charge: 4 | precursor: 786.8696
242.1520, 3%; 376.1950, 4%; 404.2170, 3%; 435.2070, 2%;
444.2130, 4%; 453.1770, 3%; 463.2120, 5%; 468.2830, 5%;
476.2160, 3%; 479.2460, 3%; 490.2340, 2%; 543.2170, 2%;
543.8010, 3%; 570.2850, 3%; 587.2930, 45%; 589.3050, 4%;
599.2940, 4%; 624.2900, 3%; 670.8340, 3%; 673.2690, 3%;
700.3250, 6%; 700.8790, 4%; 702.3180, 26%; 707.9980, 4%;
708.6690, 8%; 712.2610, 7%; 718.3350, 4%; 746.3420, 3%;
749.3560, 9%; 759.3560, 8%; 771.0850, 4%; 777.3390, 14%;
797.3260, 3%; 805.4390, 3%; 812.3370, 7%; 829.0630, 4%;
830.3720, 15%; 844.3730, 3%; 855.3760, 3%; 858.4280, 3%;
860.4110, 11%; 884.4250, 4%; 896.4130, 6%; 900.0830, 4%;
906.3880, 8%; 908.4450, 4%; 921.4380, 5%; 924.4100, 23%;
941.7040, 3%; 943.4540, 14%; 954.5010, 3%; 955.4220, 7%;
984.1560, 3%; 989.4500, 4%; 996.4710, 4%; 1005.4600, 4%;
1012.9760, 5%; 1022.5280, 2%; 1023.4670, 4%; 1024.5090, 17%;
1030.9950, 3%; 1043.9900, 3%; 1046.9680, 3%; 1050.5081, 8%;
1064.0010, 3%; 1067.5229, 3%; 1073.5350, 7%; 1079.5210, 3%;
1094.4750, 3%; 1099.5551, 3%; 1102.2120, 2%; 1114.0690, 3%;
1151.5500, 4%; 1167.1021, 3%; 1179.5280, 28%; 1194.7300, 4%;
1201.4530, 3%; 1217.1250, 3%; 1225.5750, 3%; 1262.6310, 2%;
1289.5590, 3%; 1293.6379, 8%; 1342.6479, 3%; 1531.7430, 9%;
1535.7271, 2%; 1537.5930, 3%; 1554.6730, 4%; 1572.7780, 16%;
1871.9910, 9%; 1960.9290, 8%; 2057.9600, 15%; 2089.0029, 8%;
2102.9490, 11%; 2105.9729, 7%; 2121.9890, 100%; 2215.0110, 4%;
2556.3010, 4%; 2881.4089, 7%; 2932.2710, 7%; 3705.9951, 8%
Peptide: IVTM[Oxidation]DSNFVPVNDKYSM[Oxidation]VELQDPNSNR
Probability correct: 90%
Mods: oxidation on M4 and oxidation on M17 | Elemental formula: C133H210N36O48S2 | Theoretical neutral mass: 3143.4540 Da | Bond coverage: 11 of 26 | Protein match: Alpha-2-macroglobulin-like protein 1 (A2ML1, A8K2U0) | Protein positions: 141-167 | Measured neutral mass: 3143.449 Da | Stretches of unproven order: I1-V2, T3-N7, V11-E19, S25-R27
Ion assignments: y3 at 376.1950; y4 at 490.2340; y5 at 587.2930; y6 at 702.3180; y7 at 830.3720; y8 at 943.4540; y17++ at 1012.9760; y18 at 2121.9890; y18+++ at 707.9980; y25 at 2932.2710; b7 at 777.3390; b8 at 924.4100; b9 at 1023.4670; y17-CH4SO at 1960.9290; b8-CH4SO at 860.4110; b8-H2O at 906.3880; b9-H2O at 1005.4600; a8 at 896.4130

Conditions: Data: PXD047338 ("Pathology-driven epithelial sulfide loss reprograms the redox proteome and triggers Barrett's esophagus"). Species: Homo sapiens. The sample: material: esophageal biopsy. The protein sample was treated with trypsin for digestion. The experiment used timsTOF Pro 2 as its mass spectrometer.